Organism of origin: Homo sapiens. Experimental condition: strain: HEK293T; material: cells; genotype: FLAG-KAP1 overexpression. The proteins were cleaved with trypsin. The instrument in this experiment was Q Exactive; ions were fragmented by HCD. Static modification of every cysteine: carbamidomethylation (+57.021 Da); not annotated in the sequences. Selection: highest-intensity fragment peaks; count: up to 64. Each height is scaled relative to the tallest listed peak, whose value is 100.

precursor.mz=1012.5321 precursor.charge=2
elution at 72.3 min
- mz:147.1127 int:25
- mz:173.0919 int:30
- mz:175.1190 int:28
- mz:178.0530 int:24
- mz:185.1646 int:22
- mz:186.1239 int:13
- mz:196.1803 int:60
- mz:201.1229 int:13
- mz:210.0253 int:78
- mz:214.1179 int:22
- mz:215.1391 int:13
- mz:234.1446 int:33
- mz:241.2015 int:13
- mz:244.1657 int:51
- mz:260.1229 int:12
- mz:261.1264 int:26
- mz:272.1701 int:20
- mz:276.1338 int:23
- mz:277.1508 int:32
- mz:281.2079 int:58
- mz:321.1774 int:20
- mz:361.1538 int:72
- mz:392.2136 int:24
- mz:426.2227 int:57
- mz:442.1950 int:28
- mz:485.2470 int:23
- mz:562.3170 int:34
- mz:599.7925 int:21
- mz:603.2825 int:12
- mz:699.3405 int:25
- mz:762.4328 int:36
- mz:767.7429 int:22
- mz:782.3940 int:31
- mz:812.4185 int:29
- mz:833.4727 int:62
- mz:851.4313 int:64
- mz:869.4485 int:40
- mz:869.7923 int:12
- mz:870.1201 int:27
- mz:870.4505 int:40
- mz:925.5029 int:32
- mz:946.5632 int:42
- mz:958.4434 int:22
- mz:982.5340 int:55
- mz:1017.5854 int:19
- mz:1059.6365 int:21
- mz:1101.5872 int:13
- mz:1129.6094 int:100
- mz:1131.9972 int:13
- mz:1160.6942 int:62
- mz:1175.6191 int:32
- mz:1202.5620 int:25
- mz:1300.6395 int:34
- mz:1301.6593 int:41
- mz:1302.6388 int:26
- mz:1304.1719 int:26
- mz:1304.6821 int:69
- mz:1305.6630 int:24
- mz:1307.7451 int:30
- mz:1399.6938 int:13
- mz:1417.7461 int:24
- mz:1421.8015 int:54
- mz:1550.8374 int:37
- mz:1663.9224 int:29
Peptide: NVM[Oxidation]LENFTLLASLGLASSK 0.90
Formula: C89H150N22O29S | Cleavages seen: 15 of 18 | Measured neutral mass: 2023.050 Da | Order not shown by the fragments: N1-V2, S12-L13, G14-L15
Labelled peaks: y1 at 147.1127; a2 at 186.1239; b2 at 214.1179; y2 at 234.1446; y3 at 321.1774; b3 at 361.1538; y4 at 392.2136; y6 at 562.3170; b5 at 603.2825; y8 at 762.4328; y9 at 833.4727; y10 at 946.5632; y11 at 1059.6365; y12 at 1160.6942; y13 at 1307.7451; y14 at 1421.8015; y15 at 1550.8374; y16 at 1663.9224